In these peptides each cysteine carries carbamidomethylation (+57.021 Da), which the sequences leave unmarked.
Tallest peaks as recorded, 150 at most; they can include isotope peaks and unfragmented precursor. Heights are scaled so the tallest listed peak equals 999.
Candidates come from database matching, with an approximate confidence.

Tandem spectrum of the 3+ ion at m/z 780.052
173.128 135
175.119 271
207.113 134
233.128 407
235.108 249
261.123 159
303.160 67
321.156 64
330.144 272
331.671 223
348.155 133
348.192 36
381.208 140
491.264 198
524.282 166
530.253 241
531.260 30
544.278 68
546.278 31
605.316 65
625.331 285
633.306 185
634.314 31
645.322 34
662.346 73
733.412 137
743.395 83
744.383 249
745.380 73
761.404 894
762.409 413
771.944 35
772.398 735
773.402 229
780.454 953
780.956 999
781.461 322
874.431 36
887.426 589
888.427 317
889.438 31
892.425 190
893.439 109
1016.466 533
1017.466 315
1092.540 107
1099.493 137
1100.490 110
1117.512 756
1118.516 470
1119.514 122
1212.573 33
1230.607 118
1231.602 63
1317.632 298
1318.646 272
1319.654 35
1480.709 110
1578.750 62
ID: KPQNHGVPYSLTEDFTSVYR
Estimated confidence: high, 99%
Modifications: none
Elemental formula: C105H156N28O33
Theoretical neutral mass: 2337.1390 Da
Share of listed intensity explained: 71%
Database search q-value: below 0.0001
Measured neutral mass: 2337.134 Da
Peak identities: y1 (175.119), internal PY-CO (233.128), internal PY (261.123), b5++ (303.160), y2-NH3 (321.156), internal PYS-H2O (330.144), b6++ (331.671), internal PYS (348.155), b7++ (381.208), y4 (524.282), b5 (605.316), y5 (625.331), internal PQNHGV (633.306), internal PQNHGV iso1 (634.314), b6 (662.346), a7 (733.412), b7-H2O (743.395), b7-NH3 (744.383), b7-NH3 iso1 (745.380), b7 (761.404), b7 iso1 (762.409), y6 (772.398), y6 iso1 (773.402), y7 (887.426), y7 iso1 (888.427), y7 iso2 (889.438), y8 (1016.466), y8 iso1 (1017.466), y9-H2O (1099.493), y9-H2O iso1 (1100.490), y9 (1117.512), y9 iso1 (1118.516), y9 iso2 (1119.514), y10 (1230.607), y10 iso1 (1231.602), y11 (1317.632), y11 iso1 (1318.646), y11 iso2 (1319.654), y12 (1480.709)

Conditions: Material from Arabidopsis thaliana was analysed. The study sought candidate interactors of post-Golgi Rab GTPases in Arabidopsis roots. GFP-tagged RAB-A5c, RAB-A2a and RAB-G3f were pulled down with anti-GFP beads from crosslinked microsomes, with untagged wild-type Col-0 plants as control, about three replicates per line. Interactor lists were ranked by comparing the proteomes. Sample conditions: strain: Col-0; material: roots; treatment: naphthyl acetic acid; dose: 5 µM; time: 3 days after treatment (17 days growth); medium: 0.3x Murashige and Skoog, 1% sucrose, liquid; extract: anti-GFP co-immunoprecipitation of crosslinked microsomes. Protein digestion was performed with trypsin. The peptides were measured on Q Exactive.